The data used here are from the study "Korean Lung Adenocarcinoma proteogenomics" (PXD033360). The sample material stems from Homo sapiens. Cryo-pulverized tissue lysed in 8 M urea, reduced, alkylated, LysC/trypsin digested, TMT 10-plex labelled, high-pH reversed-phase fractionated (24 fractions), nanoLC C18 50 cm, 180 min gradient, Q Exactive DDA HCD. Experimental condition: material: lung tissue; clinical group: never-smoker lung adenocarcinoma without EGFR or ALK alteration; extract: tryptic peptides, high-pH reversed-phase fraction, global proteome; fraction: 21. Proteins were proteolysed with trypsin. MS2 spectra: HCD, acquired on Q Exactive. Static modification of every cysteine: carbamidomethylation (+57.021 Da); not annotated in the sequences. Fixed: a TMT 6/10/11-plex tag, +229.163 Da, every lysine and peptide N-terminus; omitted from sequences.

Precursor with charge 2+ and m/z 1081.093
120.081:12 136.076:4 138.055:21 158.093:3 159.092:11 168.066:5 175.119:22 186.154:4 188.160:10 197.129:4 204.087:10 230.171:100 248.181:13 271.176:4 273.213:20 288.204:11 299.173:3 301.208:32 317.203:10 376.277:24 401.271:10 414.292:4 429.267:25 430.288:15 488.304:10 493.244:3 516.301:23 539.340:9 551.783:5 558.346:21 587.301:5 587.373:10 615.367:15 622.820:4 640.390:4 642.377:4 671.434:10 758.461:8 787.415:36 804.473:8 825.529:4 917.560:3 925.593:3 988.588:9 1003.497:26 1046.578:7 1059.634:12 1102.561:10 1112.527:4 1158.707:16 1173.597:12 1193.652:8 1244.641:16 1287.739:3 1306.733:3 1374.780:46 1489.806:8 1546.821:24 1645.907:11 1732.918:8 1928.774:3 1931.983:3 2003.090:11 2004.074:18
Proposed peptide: AQSVGDSEVAAIGQLAFLR
Conf.: secure
Theoretical neutral mass: 2160.1742 Da
Share of listed intensity explained: 67%
Bonds covered: 14 of 18
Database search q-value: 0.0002
Protein: F-box/LRR-repeat protein 18 (FBXL18, Q96ME1)
Precursor neutral mass: 2160.171 Da
Order not shown by the fragments: G13-F17
Ions assigned:
immonium F	120.081
y1-NH3	158.093
y1	175.119
tag ion	230.171
y2-NH3	271.176
a1	273.213
y2	288.204
int(IGQ)	299.173
b1	301.208
a2	401.271
b2	429.267
a3	488.304
b3	516.301
a4	587.373
b4	615.367
b6	787.415
y7	804.473
y8	917.560
y9	988.588
b8	1003.497
y10	1059.634
b9	1102.561
y11	1158.707
b10	1173.597
b11	1244.641
y12	1287.739
y13	1374.780
y14	1489.806
y15	1546.821
y16	1645.907
y17	1732.918